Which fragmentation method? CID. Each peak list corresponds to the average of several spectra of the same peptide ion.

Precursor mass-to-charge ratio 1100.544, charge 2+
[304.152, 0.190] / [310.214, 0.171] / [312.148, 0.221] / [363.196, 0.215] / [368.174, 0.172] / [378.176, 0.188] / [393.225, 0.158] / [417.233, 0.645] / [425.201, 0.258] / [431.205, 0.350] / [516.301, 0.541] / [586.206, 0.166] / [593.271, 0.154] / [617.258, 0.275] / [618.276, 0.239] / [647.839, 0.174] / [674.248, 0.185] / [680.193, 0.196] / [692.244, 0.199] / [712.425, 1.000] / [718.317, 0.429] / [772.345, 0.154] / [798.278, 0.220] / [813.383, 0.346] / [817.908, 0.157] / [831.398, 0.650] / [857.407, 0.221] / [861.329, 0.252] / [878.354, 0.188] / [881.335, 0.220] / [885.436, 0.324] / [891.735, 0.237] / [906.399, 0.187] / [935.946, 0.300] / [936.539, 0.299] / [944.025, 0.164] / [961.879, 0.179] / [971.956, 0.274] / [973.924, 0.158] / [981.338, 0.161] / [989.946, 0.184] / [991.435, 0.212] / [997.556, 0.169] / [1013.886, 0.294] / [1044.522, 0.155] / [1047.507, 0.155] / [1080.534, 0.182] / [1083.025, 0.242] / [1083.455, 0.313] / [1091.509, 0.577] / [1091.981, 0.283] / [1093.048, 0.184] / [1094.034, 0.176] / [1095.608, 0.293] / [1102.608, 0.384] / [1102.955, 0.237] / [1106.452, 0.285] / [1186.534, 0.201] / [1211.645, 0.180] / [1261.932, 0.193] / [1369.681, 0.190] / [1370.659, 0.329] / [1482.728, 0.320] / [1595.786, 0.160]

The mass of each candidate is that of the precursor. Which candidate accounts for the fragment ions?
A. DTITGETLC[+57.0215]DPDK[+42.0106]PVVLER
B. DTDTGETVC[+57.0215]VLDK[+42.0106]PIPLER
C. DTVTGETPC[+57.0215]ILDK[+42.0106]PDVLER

DTITGETLC[+57.0215]DPDK[+42.0106]PVVLER, option A.

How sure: very high
Peak labels:
304.152  y2
417.233  y3
516.301  y4
712.425  y6
997.556  y8
1369.681  y11
1482.728  y12
885.436  y15++
935.946  y16++
431.205  b4
617.258  b6
718.317  b7
831.398  b8
991.435  b9
1106.452  b10
312.148  b3-H2O
813.383  b8-H2O
1091.509  parent-H2O++
1091.981  parent-NH3++